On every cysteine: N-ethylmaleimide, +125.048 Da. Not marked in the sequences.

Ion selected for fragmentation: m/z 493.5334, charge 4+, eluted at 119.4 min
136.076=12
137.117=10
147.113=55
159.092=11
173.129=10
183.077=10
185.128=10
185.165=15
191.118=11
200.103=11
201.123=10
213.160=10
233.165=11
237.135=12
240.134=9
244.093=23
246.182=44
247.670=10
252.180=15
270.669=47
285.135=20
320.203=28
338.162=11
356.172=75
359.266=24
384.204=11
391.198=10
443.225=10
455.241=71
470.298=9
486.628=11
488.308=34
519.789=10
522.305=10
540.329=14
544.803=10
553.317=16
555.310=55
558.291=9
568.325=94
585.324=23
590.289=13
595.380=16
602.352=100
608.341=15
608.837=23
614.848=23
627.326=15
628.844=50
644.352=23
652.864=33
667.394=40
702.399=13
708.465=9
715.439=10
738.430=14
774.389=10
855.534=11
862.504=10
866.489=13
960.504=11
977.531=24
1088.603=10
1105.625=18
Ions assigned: 147.113 is y(1) | 246.182 is y(2) | 359.266 is y(3) | 488.308 is y(4) | 602.352 is y(5) | 715.439 is y(6) | 862.504 is y(7) | 977.531 is y(8) | 1105.625 is y(9) | 553.317 is y(9)(2+) | 652.864 is y(11)(2+) | 702.399 is y(12)(2+) | 356.172 is b(3) | 455.241 is b(4) | 568.325 is b(5) | 667.394 is b(6) | 738.430 is b(7) | 866.489 is b(8) | 555.310 is b(10)(2+) | 628.844 is b(11)(2+) | 470.298 is y(4)-H2O | 585.324 is y(5)-NH3 | 960.504 is y(8)-NH3 | 1088.603 is y(9)-NH3 | 544.803 is y(9)-NH3(2+) | 608.341 is y(10)-H2O(2+) | 608.837 is y(10)-NH3(2+) | 644.352 is y(11)-NH3(2+) | 338.162 is b(3)-H2O | 191.118 is a(2) | 540.329 is a(5) | 185.165 is internal VL-CO | 200.103 is internal AQ | 213.160 is internal VL | 237.135 is internal HV | 244.093 is internal NE | 285.135 is internal FH | 384.204 is internal FHV | 391.198 is internal KDF | 443.225 is internal AQKD
Leading candidate: AFHVLVAQKDFINELVK
Probability: 0.99
Next best: none
Elemental formula: C93H147N23O24
Precursor error: +2.8 ppm
Bonds covered: 14 of 16
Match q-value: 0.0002
Protein: GH05942p (DmTOM1, Q9VSZ1)
Residues: 91-107
Measured neutral mass: 1970.104 Da

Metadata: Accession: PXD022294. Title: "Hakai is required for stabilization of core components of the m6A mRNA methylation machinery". The sample was sourced from Drosophila melanogaster. Sample conditions: strain: S2R+; material: cells; silac mix: Hakai knockdown (heavy) vs lacZ control knockdown (light), forward. Cleavage enzyme: trypsin. Mass spectrometer Q Exactive Plus, fragmentation HCD.